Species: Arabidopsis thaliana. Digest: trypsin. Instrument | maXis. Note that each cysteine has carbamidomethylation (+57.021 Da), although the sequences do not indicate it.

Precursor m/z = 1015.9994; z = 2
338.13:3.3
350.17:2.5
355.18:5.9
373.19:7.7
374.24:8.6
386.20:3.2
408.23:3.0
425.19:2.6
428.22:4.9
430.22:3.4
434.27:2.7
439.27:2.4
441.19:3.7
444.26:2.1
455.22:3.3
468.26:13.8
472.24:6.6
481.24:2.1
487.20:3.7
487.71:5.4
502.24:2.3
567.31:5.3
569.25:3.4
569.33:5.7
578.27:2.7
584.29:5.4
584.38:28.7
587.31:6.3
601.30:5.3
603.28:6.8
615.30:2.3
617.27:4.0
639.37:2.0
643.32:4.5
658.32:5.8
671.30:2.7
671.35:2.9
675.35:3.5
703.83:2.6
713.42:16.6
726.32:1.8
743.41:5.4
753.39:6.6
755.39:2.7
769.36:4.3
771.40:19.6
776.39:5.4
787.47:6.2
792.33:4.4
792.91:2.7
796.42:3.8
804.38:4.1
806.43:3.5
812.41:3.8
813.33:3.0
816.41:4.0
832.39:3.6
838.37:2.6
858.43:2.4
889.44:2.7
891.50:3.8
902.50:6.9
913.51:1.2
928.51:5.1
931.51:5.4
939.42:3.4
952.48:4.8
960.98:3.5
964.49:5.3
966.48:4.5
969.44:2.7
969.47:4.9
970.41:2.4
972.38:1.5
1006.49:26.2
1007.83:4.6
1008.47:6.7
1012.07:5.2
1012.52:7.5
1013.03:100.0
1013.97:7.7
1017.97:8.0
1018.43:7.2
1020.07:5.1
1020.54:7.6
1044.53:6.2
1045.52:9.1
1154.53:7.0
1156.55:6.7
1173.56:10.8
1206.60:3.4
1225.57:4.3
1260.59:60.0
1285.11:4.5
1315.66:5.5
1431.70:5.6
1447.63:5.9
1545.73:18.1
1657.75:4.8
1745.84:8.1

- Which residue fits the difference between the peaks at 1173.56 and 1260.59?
  The difference is 87.03, which corresponds to serine (S), residue mass 87.03.

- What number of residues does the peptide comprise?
  18 residues long.

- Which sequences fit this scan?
  VWSLDGISEDSEEPINLK
Match probability: 99%

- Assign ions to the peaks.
  355.18 [b3-H2O], 373.19 [b3], 374.24 [y3], 468.26 [b4-H2O], 584.38 [y5], 601.30 [b5], 658.32 [b6], 713.42 [y6], 743.41 [a7], 753.39 [b7-H2O], 771.40 [b7], 858.43 [b8], 966.48 [y17^2], 969.47 [b9-H2O], 1044.53 [y9], 1156.55 [y10-NH3], 1173.56 [y10], 1260.59 [y11], 1447.63 [b13], 1545.73 [y14], 1657.75 [b15], 1745.84 [y16]